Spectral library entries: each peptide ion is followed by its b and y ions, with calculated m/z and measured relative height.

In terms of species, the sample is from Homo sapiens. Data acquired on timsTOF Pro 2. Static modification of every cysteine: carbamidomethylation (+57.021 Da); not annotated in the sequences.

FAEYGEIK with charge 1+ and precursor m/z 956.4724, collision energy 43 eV
446.261 = 783 = y4
609.324 = 745 = y5
697.283 = 671 = b6
738.367 = 827 = y6
810.367 = 999 = b7

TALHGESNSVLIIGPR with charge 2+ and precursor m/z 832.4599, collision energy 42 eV
423.235 = 873 = b4
442.277 = 602 = y4
480.257 = 379 = b5
609.299 = 891 = b6
696.331 = 554 = b7
767.514 = 337 = y7
810.374 = 433 = b8
854.546 = 572 = y8
996.474 = 283 = b10
1055.621 = 999 = y10
1241.685 = 500 = y12
1335.727 = 427 = b13

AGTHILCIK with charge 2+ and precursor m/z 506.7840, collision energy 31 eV
260.197 = 436 = y2
367.172 = 709 = b4
420.228 = 601 = y3
480.257 = 408 = b5
533.312 = 999 = y4
593.341 = 363 = b6
646.396 = 861 = y5
753.371 = 442 = b7
783.455 = 539 = y6
866.455 = 207 = b8
884.502 = 118 = y7
941.524 = 190 = y8

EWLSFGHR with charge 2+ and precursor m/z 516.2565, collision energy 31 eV
316.129 = 161 = b2
369.199 = 466 = y3
429.213 = 224 = b3
516.245 = 254 = b4
516.268 = 452 = y4
603.300 = 705 = y5
716.384 = 999 = y6
857.394 = 182 = b7